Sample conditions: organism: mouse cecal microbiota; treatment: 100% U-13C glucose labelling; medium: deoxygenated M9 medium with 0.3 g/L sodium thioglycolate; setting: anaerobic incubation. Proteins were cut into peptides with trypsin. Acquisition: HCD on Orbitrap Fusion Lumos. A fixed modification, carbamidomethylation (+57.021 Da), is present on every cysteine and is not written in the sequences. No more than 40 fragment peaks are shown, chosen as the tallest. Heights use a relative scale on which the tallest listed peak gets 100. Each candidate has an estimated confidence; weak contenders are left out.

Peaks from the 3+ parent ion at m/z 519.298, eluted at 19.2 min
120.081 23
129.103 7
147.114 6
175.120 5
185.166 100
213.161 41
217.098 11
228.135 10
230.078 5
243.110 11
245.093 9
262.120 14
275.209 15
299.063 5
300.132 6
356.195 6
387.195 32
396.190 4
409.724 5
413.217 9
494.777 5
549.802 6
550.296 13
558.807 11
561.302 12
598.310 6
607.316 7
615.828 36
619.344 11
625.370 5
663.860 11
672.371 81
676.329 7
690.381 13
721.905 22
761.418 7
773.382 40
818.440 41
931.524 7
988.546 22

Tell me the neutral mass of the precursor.
1554.872 Da, which is the difference m/z − 1.00728 multiplied by 3.

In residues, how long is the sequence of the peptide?
The peptide has 15 residues.

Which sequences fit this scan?
IVINQGLGAATQDKK (confidence 0.99)

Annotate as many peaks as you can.
mz,ion
147.114,y1 +K
275.209,y2 +K
619.344,y5 +TQD
690.381,y6 +A
761.418,y7 +A
818.440,y8 +G
409.724,y8(2+)
931.524,y9 +L
988.546,y10 +G
494.777,y10(2+)
558.807,y11(2+) +Q
615.828,y12(2+) +N
672.371,y13(2+) +I
721.905,y14(2+) +V
213.161,b2 +IV
625.370,b6
129.103,y1-H2O
549.802,y11-H2O(2+)
550.296,y11-NH3(2+)
607.316,y12-NH3(2+)
663.860,y13-NH3(2+)
185.166,a2
228.135,int. IN
243.110,int. NQ
300.132,int. NQG
356.195,int. INQ
413.217,int. INQG

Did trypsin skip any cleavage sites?
Uncut after K14; total 1.